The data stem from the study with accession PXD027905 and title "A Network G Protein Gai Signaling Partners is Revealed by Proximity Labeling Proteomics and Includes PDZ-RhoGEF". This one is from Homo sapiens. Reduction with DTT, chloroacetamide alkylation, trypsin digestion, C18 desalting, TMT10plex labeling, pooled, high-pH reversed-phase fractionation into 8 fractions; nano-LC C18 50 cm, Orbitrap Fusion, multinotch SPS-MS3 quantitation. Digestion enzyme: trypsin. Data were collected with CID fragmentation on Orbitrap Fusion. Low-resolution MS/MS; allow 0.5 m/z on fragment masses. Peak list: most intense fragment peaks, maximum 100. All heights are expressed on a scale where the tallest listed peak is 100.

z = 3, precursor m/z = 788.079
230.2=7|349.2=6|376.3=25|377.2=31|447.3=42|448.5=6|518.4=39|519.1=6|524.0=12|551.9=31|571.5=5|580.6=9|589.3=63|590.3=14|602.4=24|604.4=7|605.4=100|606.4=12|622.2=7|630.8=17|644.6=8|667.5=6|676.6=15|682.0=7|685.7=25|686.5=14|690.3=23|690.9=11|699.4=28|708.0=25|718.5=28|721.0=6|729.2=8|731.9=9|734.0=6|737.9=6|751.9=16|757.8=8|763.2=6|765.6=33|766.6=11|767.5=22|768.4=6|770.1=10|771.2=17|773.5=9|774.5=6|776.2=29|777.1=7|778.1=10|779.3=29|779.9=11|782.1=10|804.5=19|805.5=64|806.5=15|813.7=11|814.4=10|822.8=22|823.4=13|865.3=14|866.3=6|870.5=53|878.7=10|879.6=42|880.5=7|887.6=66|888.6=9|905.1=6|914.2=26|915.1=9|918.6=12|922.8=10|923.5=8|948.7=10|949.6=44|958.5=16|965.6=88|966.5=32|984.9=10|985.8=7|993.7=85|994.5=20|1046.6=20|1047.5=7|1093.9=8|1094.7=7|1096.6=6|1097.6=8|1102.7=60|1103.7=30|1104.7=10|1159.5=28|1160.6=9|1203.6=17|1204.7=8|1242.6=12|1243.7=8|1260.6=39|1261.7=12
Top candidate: (tmt)-FPDSQNQLTHC(cam)SLSAAK(tmt), confident
Modifications: a TMT 6/10/11-plex tag on the N-terminus, carbamidomethylation on C11 and a TMT 6/10/11-plex tag on K17
Theoretical neutral mass: 2361.2153 Da
Explained intensity: 66%
Source protein: A-kinase anchor protein 11 (AKAP11, Q9UKA4)
Residues: 988-1004
Interpreted peaks: a1 = 349.2 | y1 = 376.3 | b1 = 377.2 | y2 = 447.3 | y2 iso1 = 448.5 | y3 = 518.4 | y8²⁺ = 551.9 | b8²⁺ = 580.6 | b3 = 589.3 | b3 iso1 = 590.3 | y9²⁺ = 602.4 | y4 = 605.4 | y4 iso1 = 606.4 | b9²⁺ or y15³⁺ = 630.8 | b10²⁺ = 699.4 | y5 = 718.5 | prec-H2O³⁺ = 782.1 | b5 = 804.5 | y6 = 805.5 | y6 iso1 = 806.5 | b13-H2O²⁺ = 870.5 | b13²⁺ = 879.6 | y14²⁺ = 887.6 | b14-H2O²⁺ = 914.2 | b6 = 918.6 | b15-H2O²⁺ = 949.6 | b15²⁺ = 958.5 | y7 = 965.6 | y7 iso1 = 966.5 | y16²⁺ = 993.7 | b7 = 1046.6 | b7 iso1 = 1047.5 | y8 = 1102.7 | y8 iso1 = 1103.7 | b8 = 1159.5 | b8 iso1 = 1160.6 | y9 = 1203.6 | y9 iso1 = 1204.7 | b9-H2O = 1242.6 | b9 = 1260.6 | b9 iso1 = 1261.7